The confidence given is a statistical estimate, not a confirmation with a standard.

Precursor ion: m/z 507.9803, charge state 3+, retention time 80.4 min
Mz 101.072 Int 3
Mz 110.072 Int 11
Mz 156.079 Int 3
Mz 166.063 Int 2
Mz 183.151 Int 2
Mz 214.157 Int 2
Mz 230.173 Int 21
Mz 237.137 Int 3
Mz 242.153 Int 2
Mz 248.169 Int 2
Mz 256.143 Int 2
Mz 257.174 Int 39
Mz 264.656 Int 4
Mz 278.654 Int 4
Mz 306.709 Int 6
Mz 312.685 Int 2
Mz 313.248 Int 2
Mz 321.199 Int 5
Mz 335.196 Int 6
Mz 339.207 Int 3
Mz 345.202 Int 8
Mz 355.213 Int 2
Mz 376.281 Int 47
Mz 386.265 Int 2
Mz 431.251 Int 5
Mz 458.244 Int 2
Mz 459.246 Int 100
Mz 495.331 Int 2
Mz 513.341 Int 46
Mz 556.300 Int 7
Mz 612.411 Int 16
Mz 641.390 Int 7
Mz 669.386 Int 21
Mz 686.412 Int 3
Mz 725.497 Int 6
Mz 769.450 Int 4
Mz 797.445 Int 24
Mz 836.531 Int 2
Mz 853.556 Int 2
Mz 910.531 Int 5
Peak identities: 376.281 (y1 +K(tmt)), 513.341 (y2 +H), 257.174 (y2^2+), 612.411 (y3 +V), 306.709 (y3^2+), 725.497 (y4 +I), 853.556 (y5 +Q), 345.202 (b1 +(tmt)-D), 459.246 (b2 +N), 556.300 (b3 +P), 669.386 (b4 +L), 797.445 (b5 +Q), 910.531 (b6 +I), 495.331 (y2-H2O), 836.531 (y5-NH3), 431.251 (a2), 641.390 (a4), 769.450 (a5), 214.157 (internal LQ-CO), 237.137 (internal VH), 242.153 (internal LQ), 339.207 (internal PLQ), 101.072 (immonium Q), 110.072 (immonium H), 230.173 (intact tag)
Peptide candidates:
1. (tmt)-DNPLQIVHK(tmt): confident, 99%
PTMs: a TMT 6/10/11-plex tag on the N-terminus and a TMT 6/10/11-plex tag on K9
Monoisotopic mass: 1520.9081 Da
Precursor error: +7.2 ppm
Matched intensity: 91%
Bonds covered: 8 of 8
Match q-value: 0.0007
Source protein: Beta-lactamase domain protein (Dhaf_1187, B8G130)
Species: Desulfitobacterium hafniense
Precursor neutral mass: 1520.919 Da
Residues the ladder does not order: none

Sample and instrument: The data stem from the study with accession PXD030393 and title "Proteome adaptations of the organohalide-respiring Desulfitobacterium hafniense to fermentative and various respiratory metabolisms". Sampled organism(s): Desulfitobacterium hafniense DCB-2. The sample: strain: DCB-2; material: cells; extract: OFF-Gel peptide fraction; fraction: 10. The protease here was trypsin. Peptides were fragmented with HCD and the spectra were recorded on Orbitrap Fusion Lumos.